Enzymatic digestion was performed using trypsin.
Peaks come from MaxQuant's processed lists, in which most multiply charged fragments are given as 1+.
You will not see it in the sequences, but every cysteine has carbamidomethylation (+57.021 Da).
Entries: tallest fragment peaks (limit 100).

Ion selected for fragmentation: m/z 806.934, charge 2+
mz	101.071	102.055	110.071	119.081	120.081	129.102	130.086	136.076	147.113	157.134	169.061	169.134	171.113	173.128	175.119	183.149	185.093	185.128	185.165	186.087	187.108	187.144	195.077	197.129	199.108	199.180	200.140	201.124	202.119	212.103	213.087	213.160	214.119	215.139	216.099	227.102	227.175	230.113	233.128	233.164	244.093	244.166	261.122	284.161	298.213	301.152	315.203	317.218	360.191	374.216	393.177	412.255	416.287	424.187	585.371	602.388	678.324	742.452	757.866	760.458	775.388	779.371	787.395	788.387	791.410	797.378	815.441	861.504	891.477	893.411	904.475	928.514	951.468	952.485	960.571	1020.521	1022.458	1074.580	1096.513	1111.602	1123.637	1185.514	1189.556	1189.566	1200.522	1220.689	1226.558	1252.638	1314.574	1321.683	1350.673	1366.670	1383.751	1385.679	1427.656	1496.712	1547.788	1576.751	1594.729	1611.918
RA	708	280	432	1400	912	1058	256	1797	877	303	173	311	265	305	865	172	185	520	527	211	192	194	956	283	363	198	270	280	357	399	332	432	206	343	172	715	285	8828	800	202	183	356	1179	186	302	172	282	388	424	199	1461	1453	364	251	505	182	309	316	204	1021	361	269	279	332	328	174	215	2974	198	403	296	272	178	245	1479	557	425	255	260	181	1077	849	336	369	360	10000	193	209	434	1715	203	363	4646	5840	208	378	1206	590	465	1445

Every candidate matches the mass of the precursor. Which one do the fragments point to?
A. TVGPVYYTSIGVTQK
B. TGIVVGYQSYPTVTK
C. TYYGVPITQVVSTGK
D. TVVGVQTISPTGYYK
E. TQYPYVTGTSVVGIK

Option: E; peptide: TQYPYVTGTSVVGIK.

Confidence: 99%
Peak assignments: imm Q at 101.071 | y1-H2O at 129.102 | y1-NH3 at 130.086 | imm Y at 136.076 | y1 at 147.113 | GI internal at 171.113 | VT-CO internal at 173.128 | SV internal at 187.108 | VT internal at 201.124 | a2 at 202.119 | b2-H2O at 212.103 | b2-NH3 at 213.087 | b2 at 230.113 | YP-CO internal at 233.128 | YP internal at 261.122 | y3 at 317.218 | PYV internal at 360.191 | b3 at 393.177 | y4 at 416.287 | YPY internal at 424.187 | y6 at 602.388 | y8-H2O at 742.452 | y8 at 760.458 | y9 at 861.504 | b8-NH3 at 893.411 | y10 at 960.571 | y11 at 1123.637 | y12 at 1220.689 | y13 at 1383.751